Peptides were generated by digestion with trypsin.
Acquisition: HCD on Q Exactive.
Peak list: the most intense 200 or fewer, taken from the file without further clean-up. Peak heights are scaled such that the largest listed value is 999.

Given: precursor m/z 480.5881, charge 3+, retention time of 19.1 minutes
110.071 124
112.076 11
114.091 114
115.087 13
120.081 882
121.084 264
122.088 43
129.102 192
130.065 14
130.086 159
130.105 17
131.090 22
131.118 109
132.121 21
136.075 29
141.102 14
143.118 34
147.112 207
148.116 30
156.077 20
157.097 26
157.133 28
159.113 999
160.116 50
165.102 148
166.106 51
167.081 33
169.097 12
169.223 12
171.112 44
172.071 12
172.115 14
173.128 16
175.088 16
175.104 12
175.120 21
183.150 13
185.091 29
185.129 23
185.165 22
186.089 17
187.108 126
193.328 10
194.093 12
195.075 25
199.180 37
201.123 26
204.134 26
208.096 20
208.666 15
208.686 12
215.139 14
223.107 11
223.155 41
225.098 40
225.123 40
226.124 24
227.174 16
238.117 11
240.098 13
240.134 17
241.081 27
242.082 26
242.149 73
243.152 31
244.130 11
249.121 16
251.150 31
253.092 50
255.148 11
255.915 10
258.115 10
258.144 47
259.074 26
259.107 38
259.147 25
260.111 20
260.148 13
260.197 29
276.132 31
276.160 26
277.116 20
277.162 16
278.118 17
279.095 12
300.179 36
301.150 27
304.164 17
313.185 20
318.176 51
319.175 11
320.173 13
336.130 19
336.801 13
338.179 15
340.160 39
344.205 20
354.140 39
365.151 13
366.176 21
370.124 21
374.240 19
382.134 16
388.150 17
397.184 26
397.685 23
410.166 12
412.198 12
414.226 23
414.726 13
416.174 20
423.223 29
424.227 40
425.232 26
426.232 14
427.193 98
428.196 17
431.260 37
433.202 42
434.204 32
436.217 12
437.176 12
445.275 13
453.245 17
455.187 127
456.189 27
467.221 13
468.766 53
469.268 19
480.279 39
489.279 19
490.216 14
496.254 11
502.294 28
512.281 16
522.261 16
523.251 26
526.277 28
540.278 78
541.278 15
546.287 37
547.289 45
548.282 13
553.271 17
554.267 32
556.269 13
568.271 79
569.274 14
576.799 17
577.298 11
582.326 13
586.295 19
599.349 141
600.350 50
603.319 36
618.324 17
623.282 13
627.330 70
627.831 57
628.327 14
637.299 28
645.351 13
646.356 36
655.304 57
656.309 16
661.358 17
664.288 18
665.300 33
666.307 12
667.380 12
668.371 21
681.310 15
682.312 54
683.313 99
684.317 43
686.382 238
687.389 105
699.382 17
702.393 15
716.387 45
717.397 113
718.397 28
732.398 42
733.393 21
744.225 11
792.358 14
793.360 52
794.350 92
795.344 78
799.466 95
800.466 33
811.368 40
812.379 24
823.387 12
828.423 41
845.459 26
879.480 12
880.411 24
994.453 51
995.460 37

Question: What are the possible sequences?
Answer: SVTTDHISPAGNIK (99%)

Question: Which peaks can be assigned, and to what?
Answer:
110.071	Imm-H
129.102	y1-18
130.086	y1-17
130.105	y1-18 M+1
131.090	y1-17 M+1
147.112	y1
148.116	y1 M+1
159.113	a2
160.116	a2 M+1
169.097	b2-18
187.108	b2
260.197	y2
300.179	y6(2+)
320.173	int. HIS-18
336.130	int. TDH-18
338.179	int. HIS
340.160	int. PAGN
354.140	int. TDH
366.176	int. DHI
374.240	y3
412.198	b8-18(2+)
431.260	y4
453.245	int. PAGNI
455.187	int. TTDH
456.189	int. TTDH M+1
467.221	int. TDHI
468.766	y9(2+)
469.268	y9(2+) M+1
502.294	y5
526.277	y10(2+)
576.799	y11(2+)
577.298	y11(2+) M+1
582.326	y6-17
599.349	y6
600.350	y6 M+1
618.324	y12-18(2+)
623.282	b6-18
627.330	y12(2+)
627.831	y12(2+) M+1
628.327	y12(2+) M+2
668.371	y7-18
686.382	y7
687.389	y7 M+1
799.466	y8
800.466	y8 M+1
823.387	b8-18

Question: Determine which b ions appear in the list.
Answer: b2.

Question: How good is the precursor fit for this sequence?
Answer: Calc. m/z 480.5878, error +0.6 ppm.

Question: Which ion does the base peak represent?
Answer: m/z 159.113 is identified as a2, representing the first 2 residues (SV), charge 1+, minus CO.